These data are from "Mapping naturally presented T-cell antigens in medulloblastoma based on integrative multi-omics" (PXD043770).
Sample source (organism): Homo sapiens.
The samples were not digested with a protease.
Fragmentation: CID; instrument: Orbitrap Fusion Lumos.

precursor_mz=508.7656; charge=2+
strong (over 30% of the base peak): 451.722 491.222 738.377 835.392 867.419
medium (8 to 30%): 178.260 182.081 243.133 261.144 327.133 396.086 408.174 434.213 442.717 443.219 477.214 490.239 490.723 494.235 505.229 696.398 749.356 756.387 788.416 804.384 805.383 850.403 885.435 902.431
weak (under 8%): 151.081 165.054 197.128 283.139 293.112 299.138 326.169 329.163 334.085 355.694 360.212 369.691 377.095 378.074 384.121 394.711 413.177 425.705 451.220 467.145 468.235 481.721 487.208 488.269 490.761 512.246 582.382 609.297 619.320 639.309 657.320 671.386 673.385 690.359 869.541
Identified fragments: 261.144 = y_2 +EL, 360.212 = y_3 +V, 488.269 = y_4 +Q, 673.385 = y_6 +GK, 788.416 = y_7 +D, 394.711 = y_7^2, 657.320 = b_6, 329.163 = b_6^2, 756.387 = b_7 +V, 885.435 = b_8 +E, 443.219 = b_8^2, 243.133 = y_2-H2O, 639.309 = b_6-H2O, 738.377 = b_7-H2O, 369.691 = b_7-H2O^2, 867.419 = b_8-H2O, 434.213 = b_8-H2O^2
Top candidate: EVDGKQVEL
Assignment confidence: 99%
Modifications: none; Calculated monoisotopic mass: 1015.5186 Da; Observed mass: 1015.517 Da; Order not fixed by the main ion series: E1-V2, G4-K5
Likely co-fragmented peptide: VPNSNPPEY, 2+, precursor 508.74. Ions: 182.081 = y_1, 197.128 = b_2, 408.174 = y_3, 505.229 = y_4, 512.246 = b_5, 609.297 = b_6, 835.392 = b_8